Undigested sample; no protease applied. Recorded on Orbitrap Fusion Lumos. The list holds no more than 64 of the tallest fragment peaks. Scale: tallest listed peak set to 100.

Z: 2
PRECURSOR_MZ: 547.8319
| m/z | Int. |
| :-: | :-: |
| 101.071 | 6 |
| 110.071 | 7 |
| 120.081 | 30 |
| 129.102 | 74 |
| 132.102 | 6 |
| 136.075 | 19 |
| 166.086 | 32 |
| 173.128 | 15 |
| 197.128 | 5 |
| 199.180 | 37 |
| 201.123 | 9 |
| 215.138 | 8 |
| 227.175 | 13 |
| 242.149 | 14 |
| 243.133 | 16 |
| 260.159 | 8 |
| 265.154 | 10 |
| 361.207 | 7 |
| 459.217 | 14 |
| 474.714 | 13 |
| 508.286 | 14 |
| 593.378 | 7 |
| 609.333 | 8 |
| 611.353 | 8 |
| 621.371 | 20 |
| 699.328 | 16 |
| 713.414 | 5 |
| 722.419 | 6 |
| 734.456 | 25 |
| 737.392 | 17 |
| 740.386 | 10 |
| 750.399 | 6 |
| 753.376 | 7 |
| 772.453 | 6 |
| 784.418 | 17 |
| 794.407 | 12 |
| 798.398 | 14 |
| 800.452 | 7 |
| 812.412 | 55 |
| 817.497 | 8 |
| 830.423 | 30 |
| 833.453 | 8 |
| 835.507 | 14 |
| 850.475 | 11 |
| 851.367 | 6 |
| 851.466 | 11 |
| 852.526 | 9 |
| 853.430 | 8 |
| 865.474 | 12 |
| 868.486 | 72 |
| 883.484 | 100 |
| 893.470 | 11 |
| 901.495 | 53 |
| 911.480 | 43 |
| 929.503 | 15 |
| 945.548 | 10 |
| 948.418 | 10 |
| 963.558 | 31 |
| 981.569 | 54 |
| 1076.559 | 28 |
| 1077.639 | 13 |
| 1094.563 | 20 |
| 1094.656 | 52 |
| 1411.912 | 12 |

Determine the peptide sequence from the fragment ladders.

The precursor, m/z 547.8319 with charge state 2+, has neutral mass 1093.649 Da.

y ladder, starting at 19.018 for water plus a proton, read from the C-terminus:
y1 132.102: +113.084 = L/I
y2 260.159: +128.057 = Q
y3 361.207: +101.048 = T
y5 611.353: +250.146 = a gap that may be H + L/I (this step gives no order)
y6 740.386: +129.033 = E
y7 868.486: +128.100 = K
y8 981.569: +113.083 = L/I
What is left from the last y ion to MH+: 113.09 = L/I

The b ions, taken from the N-terminus, build up from a proton (1.007):
b2 227.175: +226.168 = tentatively L/I + L/I
b 621.371: +394.196 = a stretch that the mass alone does not identify
b 734.456: +113.085 = L/I
b 835.507: +101.051 = T
b 963.558: +128.051 = Q
From the last b ion to the whole peptide (MH+ - H2O): 113.09 = L/I

b 621.371 plus y 611.353 differs from the neutral mass plus two protons by 137.06 = H

The peptide in the match is ILKEHITQL, at 1093.650 Da by calculation. The steps do not tell L from I, so the letters chosen there are not shown by the ladders.

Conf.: 99%
Marked peaks: 101.071: Q immonium; 110.071: H immonium; 132.102: y1+; 199.180: a2+; 227.175: b2+; 242.149: y2-H2O+; 243.133: y2-NH3+; 260.159: y2+; 361.207: y3+; 508.286: int(LKEH); 593.378: a5+; 611.353: y5+; 621.371: b5+; 734.456: b6+; 740.386: y6+; 817.497: b7-H2O+; 835.507: b7+; 850.475: y7-H2O+; 851.466: y7-NH3+; 868.486: y7+; 945.548: b8-H2O+; 963.558: b8+; 981.569: y8+; 1094.656: prec+